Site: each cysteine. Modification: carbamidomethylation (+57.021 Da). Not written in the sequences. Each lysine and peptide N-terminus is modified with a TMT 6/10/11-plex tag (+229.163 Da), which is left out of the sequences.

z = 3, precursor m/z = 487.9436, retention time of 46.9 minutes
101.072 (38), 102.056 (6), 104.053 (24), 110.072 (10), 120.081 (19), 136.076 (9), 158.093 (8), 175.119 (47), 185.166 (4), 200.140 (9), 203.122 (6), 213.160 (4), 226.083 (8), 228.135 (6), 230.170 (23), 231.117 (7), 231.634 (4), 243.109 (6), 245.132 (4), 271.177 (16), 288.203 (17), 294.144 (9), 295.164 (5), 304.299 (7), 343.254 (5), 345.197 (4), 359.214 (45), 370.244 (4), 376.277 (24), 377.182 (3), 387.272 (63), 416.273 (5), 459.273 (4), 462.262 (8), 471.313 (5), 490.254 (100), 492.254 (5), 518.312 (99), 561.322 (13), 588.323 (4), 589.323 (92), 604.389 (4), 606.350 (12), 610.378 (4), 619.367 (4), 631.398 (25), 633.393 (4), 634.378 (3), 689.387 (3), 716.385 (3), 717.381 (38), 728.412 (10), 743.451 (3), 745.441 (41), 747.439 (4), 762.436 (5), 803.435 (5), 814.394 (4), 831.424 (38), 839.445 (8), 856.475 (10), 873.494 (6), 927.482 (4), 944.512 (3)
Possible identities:
1) EMVQNLMVLR [almost certain]
PTMs: only the fixed ones
Elemental formula: C60[13C]4H113N16[15N]O17S2
Theoretical neutral mass: 1460.8046 Da
Backbone bonds with an ion: 9 of 9
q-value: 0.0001
Protein match: Glucose-6-phosphate 1-dehydrogenase (G6pdx, P05370)
Residues: 206-215
Neutral mass: 1460.809 Da
Residues the ladder does not order: none
Ions assigned:
* 101.072 = Imm-Q
* 102.056 = Imm-E
* 104.053 = Imm-M
* 158.093 = y1-NH3
* 175.119 = y1
* 185.166 = VL-CO internal
* 200.140 = VQ-CO internal
* 203.122 = MV-CO internal
* 213.160 = VL internal
* 228.135 = VQ internal
* 230.170 = intact tag
* 231.117 = MV internal
* 243.109 = QN internal
* 245.132 = LM internal
* 271.177 = y2-NH3
* 288.203 = y2
* 359.214 = b1
* 370.244 = y3-NH3
* 387.272 = y3
* 462.262 = a2
* 490.254 = b2
* 518.312 = y4
* 561.322 = a3
* 589.323 = b3
* 631.398 = y5
* 689.387 = a4
* 717.381 = b4
* 728.412 = y6-NH3
* 745.441 = y6
* 803.435 = a5
* 814.394 = b5-NH3
* 831.424 = b5
* 856.475 = y7-NH3
* 873.494 = y7
* 927.482 = b6-NH3
* 944.512 = b6

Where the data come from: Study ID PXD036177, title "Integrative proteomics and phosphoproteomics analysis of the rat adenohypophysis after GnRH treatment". Source organism: Rattus norvegicus. Proteolytic enzyme: trypsin. Spectra were acquired by HCD fragmentation; the instrument was Q Exactive HF.